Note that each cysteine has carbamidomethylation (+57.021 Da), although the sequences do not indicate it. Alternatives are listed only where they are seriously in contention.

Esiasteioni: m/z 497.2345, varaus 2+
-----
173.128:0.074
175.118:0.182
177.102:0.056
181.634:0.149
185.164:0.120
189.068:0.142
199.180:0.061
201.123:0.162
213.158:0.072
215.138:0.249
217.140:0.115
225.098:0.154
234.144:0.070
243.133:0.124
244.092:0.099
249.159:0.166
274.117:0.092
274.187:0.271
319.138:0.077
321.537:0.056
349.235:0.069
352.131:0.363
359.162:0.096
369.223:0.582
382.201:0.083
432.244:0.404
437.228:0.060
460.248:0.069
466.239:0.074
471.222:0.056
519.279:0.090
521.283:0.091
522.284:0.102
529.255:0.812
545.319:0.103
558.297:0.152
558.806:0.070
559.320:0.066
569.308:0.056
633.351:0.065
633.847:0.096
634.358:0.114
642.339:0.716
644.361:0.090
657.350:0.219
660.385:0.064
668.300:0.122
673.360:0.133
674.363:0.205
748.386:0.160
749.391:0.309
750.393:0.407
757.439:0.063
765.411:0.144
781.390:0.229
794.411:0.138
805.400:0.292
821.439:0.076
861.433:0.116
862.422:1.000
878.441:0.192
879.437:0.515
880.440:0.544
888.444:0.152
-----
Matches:
1. MGYLCPPR 99%
Formula: C43H68N12O11S2; Theoretical neutral mass: 992.4572 Da; Share of listed intensity explained: 34%; Bonds covered: 6 of 7; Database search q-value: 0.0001; Residues whose order the peaks leave open: none
Marked peaks:
y1: 175.118
y3: 369.223
y4: 529.255
y5: 642.339
y6: 805.400
y7: 862.422
b2: 189.068
b3: 352.131
Looks chimeric with: NGFNVADVR (2+, m/z 496.25): y2 274.187, b3 319.138, y4 460.248, y5 559.320, y6 673.360

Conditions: The sample comes from Saccharomyces cerevisiae. Experimental condition: strain: BY4741; material: isolated vacuoles; genotype: vps35 deletion; time: stationary phase. Proteins were digested with trypsin. Acquisition: HCD on Orbitrap Eclipse.